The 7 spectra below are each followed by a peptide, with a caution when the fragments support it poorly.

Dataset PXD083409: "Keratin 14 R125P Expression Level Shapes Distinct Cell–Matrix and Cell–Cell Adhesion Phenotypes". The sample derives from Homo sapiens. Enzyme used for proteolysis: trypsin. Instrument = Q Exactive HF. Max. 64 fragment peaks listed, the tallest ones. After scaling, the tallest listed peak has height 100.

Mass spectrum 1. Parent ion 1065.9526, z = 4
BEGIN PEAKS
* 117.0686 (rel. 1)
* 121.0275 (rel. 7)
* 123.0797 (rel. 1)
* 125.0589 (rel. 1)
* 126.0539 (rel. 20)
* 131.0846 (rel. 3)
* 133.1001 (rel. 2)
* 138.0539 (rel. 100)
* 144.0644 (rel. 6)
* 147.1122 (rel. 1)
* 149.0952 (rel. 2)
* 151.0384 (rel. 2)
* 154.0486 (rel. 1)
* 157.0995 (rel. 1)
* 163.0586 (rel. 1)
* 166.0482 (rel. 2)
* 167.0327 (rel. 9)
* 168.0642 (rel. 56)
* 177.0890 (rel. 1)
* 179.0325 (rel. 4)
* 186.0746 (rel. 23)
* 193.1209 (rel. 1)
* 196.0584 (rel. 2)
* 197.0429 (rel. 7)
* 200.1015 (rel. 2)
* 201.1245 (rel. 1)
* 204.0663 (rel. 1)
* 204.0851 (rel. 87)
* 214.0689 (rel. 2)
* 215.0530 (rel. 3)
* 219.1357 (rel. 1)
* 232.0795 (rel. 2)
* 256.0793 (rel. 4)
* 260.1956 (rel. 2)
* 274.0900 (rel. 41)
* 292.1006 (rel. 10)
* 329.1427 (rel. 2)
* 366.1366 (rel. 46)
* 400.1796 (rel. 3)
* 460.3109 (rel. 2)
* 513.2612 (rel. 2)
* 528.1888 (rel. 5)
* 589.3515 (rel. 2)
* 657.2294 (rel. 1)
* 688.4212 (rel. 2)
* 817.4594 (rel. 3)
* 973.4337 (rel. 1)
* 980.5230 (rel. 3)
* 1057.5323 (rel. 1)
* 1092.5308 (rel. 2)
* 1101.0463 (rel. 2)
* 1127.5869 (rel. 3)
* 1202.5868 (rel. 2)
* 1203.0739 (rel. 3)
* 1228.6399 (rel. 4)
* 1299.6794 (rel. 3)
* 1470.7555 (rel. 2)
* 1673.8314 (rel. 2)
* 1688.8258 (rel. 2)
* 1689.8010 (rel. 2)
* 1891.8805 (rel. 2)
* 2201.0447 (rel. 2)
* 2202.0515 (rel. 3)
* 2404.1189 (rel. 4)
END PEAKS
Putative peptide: AQEALSMGNATFYEVESILK, glycosylated (about 2060 Da of glycan, composition uncertain)
Confidence: fairly confident
Other candidates: none in contention
Precursor neutral mass: 4259.781 Da
Explained peaks:
* 138.0539 = HexNAc fragment oxonium
* 144.0644 = HexNAc fragment oxonium
* 147.1122 = y1
* 168.0642 = HexNAc-2H2O oxonium
* 186.0746 = HexNAc-H2O oxonium
* 200.1015 = b2
* 204.0851 = HexNAc oxonium
* 260.1956 = y2
* 274.0900 = NeuAc-H2O oxonium
* 292.1006 = NeuAc oxonium
* 329.1427 = b3
* 366.1366 = HexHexNAc oxonium
* 400.1796 = b4
* 460.3109 = y4
* 513.2612 = b5
* 528.1888 = Hex2HexNAc oxonium
* 589.3515 = y5
* 657.2294 = HexHexNAcNeuAc oxonium
* 688.4212 = y6
* 817.4594 = y7
* 973.4337 = b10
* 980.5230 = y8
* 1101.0463 = Y0²⁺
* 1127.5869 = y9
* 1202.5868 = Y1²⁺
* 1228.6399 = y10
* 1299.6794 = y11
* 1470.7555 = y13
* 1688.8258 = y15
* 2201.0447 = Y0
* 2202.0515 = Y0 13C
* 2404.1189 = Y1

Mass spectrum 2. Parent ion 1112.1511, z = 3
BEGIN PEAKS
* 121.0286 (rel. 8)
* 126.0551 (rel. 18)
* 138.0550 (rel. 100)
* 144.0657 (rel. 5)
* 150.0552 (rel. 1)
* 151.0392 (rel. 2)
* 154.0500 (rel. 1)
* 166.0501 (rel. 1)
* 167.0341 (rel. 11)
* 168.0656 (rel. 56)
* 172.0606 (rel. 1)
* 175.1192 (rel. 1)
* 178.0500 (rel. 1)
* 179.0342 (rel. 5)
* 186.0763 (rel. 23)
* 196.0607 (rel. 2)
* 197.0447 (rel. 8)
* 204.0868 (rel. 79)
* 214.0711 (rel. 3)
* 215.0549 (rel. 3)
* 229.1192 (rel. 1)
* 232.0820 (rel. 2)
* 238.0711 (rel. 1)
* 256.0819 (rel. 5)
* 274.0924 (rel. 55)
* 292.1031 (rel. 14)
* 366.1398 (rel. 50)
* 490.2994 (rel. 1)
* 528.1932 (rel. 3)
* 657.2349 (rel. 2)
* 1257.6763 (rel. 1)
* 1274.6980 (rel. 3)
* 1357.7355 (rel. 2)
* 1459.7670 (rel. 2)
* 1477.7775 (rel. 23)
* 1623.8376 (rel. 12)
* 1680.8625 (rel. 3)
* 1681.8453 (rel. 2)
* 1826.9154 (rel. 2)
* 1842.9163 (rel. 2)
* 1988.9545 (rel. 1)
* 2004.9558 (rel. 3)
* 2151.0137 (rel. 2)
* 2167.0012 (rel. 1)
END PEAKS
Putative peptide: EVIDTN[+2059.7349]LTTLR
Confidence: fairly confident
Other candidates: none in contention
Precursor mass error: +2.6 ppm
Backbone bonds with an ion: 3 of 10
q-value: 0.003
Protein's organism: Homo sapiens
Precursor neutral mass: 3333.431 Da
Explained peaks:
* 138.0550 = HexNAc fragment oxonium
* 144.0657 = HexNAc fragment oxonium
* 168.0656 = HexNAc-2H2O oxonium
* 175.1192 = y1
* 186.0763 = HexNAc-H2O oxonium
* 204.0868 = HexNAc oxonium
* 229.1192 = b2
* 274.0924 = NeuAc-H2O oxonium
* 292.1031 = NeuAc oxonium
* 366.1398 = HexHexNAc oxonium
* 490.2994 = y4
* 528.1932 = Hex2HexNAc oxonium
* 657.2349 = HexHexNAcNeuAc oxonium
* 1274.6980 = Y0
* 1477.7775 = Y1
* 1623.8376 = Y1+Fuc
* 1680.8625 = Y2
* 1826.9154 = Y2+Fuc
* 1842.9163 = Y3
* 2004.9558 = Y4
* 2167.0012 = Y5

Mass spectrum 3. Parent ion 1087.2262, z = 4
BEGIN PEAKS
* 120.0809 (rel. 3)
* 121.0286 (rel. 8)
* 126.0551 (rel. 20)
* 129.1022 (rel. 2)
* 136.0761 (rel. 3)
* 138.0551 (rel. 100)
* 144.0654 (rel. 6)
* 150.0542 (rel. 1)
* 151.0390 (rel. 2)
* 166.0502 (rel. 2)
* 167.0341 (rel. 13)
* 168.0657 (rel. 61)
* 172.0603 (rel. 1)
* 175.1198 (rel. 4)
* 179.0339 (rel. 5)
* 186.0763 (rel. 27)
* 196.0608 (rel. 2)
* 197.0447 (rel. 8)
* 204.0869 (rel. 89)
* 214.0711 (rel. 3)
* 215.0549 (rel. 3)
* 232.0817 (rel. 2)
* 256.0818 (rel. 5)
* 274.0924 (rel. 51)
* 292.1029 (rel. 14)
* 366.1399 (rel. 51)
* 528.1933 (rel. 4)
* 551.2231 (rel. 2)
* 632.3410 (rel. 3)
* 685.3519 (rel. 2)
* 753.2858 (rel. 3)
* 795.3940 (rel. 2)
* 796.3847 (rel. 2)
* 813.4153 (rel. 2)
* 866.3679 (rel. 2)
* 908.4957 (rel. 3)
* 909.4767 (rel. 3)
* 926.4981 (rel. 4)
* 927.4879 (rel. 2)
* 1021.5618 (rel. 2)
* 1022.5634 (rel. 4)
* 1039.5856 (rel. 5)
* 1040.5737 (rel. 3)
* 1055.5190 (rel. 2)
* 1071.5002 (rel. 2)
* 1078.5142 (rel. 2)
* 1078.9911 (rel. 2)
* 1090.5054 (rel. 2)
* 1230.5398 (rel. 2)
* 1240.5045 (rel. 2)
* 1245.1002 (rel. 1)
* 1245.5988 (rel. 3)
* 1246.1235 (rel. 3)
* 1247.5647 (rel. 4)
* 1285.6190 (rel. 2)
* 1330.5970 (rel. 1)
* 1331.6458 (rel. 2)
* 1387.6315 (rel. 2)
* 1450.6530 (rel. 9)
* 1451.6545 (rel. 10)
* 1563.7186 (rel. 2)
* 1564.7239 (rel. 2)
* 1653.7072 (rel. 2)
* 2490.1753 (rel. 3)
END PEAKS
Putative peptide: unidentified
Precursor neutral mass: 4344.876 Da

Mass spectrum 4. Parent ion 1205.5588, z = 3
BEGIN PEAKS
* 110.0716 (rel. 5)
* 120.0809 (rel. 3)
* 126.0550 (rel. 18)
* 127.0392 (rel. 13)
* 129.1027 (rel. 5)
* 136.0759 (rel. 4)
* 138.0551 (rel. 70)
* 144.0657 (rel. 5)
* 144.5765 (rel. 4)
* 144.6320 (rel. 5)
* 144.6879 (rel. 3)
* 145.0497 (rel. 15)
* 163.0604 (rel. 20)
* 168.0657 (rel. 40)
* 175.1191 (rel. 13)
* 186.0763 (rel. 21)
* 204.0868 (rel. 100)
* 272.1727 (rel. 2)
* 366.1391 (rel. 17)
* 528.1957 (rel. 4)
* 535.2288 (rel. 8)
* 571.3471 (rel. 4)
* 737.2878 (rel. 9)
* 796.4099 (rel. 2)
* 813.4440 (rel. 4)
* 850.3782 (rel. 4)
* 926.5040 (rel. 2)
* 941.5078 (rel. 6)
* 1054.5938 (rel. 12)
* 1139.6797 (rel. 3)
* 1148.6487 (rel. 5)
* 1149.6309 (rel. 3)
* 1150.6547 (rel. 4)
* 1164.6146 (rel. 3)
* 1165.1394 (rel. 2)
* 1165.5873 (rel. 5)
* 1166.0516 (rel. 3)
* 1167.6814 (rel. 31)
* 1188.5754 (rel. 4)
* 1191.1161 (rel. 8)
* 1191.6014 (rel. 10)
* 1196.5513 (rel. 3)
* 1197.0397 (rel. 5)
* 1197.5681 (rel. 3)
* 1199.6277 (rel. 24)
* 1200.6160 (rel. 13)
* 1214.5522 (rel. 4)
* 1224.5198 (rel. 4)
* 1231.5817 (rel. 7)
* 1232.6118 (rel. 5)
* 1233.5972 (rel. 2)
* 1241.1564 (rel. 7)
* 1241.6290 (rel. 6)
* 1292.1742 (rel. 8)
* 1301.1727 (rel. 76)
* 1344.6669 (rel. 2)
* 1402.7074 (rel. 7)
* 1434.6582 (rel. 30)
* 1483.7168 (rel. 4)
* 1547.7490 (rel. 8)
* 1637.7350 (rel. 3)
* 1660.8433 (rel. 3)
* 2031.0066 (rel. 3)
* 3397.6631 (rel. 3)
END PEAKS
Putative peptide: KIESINQQLLPLGNISDNMDR carrying about 1216 Da of N-glycan of unsettled composition
Confidence: fairly confident
Other candidates: none in contention
Precursor neutral mass: 3613.655 Da
Explained peaks:
* 138.0551 = HexNAc fragment oxonium
* 144.0657 = HexNAc fragment oxonium
* 168.0657 = HexNAc-2H2O oxonium
* 175.1191 = y1
* 186.0763 = HexNAc-H2O oxonium
* 204.0868 = HexNAc oxonium
* 366.1391 = HexHexNAc oxonium
* 528.1957 = Hex2HexNAc oxonium
* 535.2288 = y4
* 571.3471 = b5
* 737.2878 = y6
* 796.4099 = b7-NH3
* 813.4440 = b7
* 850.3782 = y7
* 941.5078 = b8
* 1054.5938 = b9
* 1139.6797 = a10
* 1150.6547 = b10-NH3
* 1167.6814 = b10
* 1199.6277 = Y0²⁺
* 1214.5522 = y11-NH3
* 1231.5817 = y11
* 1301.1727 = Y1²⁺
* 1344.6669 = y12
* 1402.7074 = Y2²⁺
* 1483.7168 = Y3²⁺

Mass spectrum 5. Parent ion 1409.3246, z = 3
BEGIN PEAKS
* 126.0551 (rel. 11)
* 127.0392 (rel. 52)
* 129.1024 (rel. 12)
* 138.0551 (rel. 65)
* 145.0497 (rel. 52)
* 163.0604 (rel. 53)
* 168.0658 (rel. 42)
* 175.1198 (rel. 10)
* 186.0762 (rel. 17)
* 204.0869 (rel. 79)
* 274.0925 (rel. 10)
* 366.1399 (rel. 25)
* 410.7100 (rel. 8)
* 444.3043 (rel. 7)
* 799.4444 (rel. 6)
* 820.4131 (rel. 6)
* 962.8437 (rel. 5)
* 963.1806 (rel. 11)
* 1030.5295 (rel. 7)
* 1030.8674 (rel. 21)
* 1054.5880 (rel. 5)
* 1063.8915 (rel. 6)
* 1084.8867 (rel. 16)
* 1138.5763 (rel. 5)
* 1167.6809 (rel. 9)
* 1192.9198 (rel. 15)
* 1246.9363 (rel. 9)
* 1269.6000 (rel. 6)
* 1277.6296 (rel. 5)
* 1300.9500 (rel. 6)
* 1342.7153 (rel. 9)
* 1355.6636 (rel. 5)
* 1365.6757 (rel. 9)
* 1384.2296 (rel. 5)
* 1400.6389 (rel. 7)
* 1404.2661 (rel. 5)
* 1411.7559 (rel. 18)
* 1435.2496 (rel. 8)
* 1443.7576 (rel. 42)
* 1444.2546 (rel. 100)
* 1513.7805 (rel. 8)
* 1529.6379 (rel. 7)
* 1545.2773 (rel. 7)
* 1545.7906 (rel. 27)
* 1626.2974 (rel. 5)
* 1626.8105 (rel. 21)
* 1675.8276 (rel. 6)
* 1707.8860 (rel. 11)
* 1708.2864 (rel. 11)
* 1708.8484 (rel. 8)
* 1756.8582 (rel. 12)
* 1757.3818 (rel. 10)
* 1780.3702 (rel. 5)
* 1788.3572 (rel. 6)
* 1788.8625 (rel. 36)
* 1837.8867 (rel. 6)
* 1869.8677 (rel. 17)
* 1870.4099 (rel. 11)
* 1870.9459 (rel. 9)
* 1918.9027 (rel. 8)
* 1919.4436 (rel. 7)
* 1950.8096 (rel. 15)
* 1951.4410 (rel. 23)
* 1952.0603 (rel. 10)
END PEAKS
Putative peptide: KIESINQQLLPLGNISDNM[+15.9949]DRIR with an N-glycan of about 1541 Da, composition not settled, taking the precursor as the M+2 isotope peak
Confidence: fairly confident
Other candidates: none in contention
Precursor neutral mass: 4224.952 Da
Explained peaks:
* 138.0551 = HexNAc fragment oxonium
* 168.0658 = HexNAc-2H2O oxonium
* 175.1198 = y1
* 186.0762 = HexNAc-H2O oxonium
* 204.0869 = HexNAc oxonium
* 366.1399 = HexHexNAc oxonium
* 410.7100 = y6²⁺
* 444.3043 = y3
* 820.4131 = y6
* 962.8437 = Y1³⁺
* 963.1806 = Y1³⁺ 13C
* 1030.5295 = Y2³⁺
* 1030.8674 = Y2³⁺ 13C
* 1054.5880 = b9
* 1138.5763 = Y4³⁺
* 1167.6809 = b10
* 1443.7576 = Y1²⁺
* 1444.2546 = Y1²⁺ 13C
* 1545.2773 = Y2²⁺
* 1788.3572 = Y5²⁺

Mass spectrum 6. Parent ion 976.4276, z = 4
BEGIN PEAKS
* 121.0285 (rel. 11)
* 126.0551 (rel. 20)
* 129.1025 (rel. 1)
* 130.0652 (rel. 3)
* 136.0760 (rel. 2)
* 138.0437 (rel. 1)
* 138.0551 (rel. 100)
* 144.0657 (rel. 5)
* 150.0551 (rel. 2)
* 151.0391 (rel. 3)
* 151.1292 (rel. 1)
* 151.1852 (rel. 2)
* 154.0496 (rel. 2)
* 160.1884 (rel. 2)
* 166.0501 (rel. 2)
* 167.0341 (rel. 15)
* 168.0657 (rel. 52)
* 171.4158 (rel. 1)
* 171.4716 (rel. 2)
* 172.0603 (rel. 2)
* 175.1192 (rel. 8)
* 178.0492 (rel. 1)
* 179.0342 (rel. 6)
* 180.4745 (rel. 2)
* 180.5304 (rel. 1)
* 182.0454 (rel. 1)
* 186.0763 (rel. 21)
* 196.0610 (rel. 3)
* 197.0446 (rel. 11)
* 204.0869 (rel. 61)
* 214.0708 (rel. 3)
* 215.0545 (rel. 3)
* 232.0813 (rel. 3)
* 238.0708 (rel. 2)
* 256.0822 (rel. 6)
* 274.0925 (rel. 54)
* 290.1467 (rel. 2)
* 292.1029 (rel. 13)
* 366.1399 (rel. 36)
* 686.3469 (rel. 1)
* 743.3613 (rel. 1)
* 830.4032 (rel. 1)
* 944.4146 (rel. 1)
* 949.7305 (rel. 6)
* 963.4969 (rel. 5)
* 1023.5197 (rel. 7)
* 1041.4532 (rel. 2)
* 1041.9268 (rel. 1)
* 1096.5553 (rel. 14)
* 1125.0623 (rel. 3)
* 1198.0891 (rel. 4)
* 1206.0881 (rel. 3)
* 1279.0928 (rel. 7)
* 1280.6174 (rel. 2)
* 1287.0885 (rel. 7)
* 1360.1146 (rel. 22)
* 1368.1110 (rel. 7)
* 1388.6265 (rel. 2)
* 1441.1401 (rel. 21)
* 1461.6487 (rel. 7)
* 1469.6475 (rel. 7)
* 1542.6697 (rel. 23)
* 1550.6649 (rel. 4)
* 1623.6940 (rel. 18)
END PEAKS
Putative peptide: LRN[+2059.7349]ATASLWSGPGLEDR
Confidence: fairly confident
Other candidates: none in contention
Precursor mass error: +2.0 ppm
Backbone bonds with an ion: 5 of 16
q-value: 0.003
Protein's organism: Homo sapiens
Precursor neutral mass: 3901.681 Da
Explained peaks:
* 138.0551 = HexNAc fragment oxonium
* 144.0657 = HexNAc fragment oxonium
* 168.0657 = HexNAc-2H2O oxonium
* 175.1192 = y1
* 186.0763 = HexNAc-H2O oxonium
* 204.0869 = HexNAc oxonium
* 274.0925 = NeuAc-H2O oxonium
* 290.1467 = y2
* 292.1029 = NeuAc oxonium
* 366.1399 = HexHexNAc oxonium
* 686.3469 = y6
* 743.3613 = y7
* 830.4032 = y8
* 1023.5197 = Y1²⁺
* 1096.5553 = Y1+Fuc²⁺
* 1125.0623 = Y2²⁺
* 1198.0891 = Y2+Fuc²⁺
* 1206.0881 = Y3²⁺

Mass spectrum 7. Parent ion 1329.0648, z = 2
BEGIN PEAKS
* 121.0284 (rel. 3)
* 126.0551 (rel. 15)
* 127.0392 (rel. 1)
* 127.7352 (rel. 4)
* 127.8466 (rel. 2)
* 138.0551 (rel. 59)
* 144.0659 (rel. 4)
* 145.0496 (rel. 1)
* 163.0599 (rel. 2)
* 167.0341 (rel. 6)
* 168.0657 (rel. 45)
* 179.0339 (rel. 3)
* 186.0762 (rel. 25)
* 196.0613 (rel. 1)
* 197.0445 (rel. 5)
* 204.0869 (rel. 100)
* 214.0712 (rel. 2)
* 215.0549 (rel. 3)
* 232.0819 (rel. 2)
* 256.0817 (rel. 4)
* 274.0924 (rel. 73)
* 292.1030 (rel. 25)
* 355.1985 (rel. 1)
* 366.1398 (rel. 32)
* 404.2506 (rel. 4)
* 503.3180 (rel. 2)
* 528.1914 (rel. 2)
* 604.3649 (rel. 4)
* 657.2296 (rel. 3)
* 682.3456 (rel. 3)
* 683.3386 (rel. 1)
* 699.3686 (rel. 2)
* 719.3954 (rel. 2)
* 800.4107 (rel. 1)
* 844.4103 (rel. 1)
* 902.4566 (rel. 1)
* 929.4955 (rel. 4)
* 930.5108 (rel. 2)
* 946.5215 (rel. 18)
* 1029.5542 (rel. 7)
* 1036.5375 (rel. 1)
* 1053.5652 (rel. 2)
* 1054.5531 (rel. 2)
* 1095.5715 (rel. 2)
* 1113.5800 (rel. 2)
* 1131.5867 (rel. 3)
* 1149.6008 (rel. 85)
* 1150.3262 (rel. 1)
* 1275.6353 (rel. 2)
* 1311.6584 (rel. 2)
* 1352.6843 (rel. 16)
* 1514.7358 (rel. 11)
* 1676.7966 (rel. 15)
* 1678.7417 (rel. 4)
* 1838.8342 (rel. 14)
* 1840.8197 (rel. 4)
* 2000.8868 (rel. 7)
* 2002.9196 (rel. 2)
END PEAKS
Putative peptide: LN[+1710.5977]DTVGVTK
Confidence: fairly confident
Other candidates: none in contention
Precursor mass error: +1.6 ppm
Backbone bonds with an ion: 6 of 8
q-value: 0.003
Protein's organism: Homo sapiens
Precursor neutral mass: 2656.115 Da
Explained peaks:
* 138.0551 = HexNAc fragment oxonium
* 144.0659 = HexNAc fragment oxonium
* 168.0657 = HexNAc-2H2O oxonium
* 186.0762 = HexNAc-H2O oxonium
* 204.0869 = HexNAc oxonium
* 274.0924 = NeuAc-H2O oxonium
* 292.1030 = NeuAc oxonium
* 366.1398 = HexHexNAc oxonium
* 404.2506 = y4
* 503.3180 = y5
* 528.1914 = Hex2HexNAc oxonium
* 604.3649 = y6
* 657.2296 = HexHexNAcNeuAc oxonium
* 682.3456 = b7-NH3
* 699.3686 = b7
* 719.3954 = y7
* 800.4107 = b8
* 946.5215 = Y0
* 1149.6008 = Y1
* 1352.6843 = Y2
* 1514.7358 = Y3
* 1676.7966 = Y4
* 1838.8342 = Y5